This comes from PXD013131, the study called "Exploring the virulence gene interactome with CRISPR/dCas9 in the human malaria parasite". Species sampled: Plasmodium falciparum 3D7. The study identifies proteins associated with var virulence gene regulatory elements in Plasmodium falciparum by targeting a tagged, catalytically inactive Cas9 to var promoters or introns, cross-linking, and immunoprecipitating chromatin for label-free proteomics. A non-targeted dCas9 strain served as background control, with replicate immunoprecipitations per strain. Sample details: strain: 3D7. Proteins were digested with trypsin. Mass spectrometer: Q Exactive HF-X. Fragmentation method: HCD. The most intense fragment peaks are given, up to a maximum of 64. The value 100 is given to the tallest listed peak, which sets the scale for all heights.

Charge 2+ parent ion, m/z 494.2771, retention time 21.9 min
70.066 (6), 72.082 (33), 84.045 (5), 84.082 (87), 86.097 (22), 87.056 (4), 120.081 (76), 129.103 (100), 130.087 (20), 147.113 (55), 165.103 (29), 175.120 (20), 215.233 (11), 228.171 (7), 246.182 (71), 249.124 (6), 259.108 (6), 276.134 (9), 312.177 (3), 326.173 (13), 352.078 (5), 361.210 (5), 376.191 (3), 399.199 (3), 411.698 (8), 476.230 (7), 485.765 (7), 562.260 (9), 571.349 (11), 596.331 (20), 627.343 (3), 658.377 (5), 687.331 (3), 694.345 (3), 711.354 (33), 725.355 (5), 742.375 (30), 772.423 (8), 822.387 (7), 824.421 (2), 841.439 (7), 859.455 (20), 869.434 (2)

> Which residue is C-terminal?
Lysine, K.

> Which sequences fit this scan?
KSNSPLDVK, 0.99

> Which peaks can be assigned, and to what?
ion	m/z
y_1	147.113
y_2	246.182
y_3	361.210
y_5	571.349
y_6	658.377
y_7	772.423
y_8	859.455
b_6	627.343
b_7	742.375
b_8	841.439
y_1-H2O	129.103
y_1-NH3	130.087
y_2-H2O	228.171
b_4-H2O	399.199
b_5-NH3²⁺	249.124
b_7-NH3	725.355
b_8-NH3	824.421
prec-NH3²⁺	485.765
int. PLD	326.173
Imm-P	70.066
Imm-V	72.082
Imm-K-NH3	84.082
Imm-L/I	86.097
Imm-N	87.056

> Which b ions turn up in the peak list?
b6, b7 and b8.

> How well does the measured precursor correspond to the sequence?
The theoretical value, m/z 494.2771, yields a relative error of 0.0 ppm.

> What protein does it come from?
Succinate dehydrogenase subunit 4, putative (PF3D7_1010300, Q8IJU2), residues 103 to 111.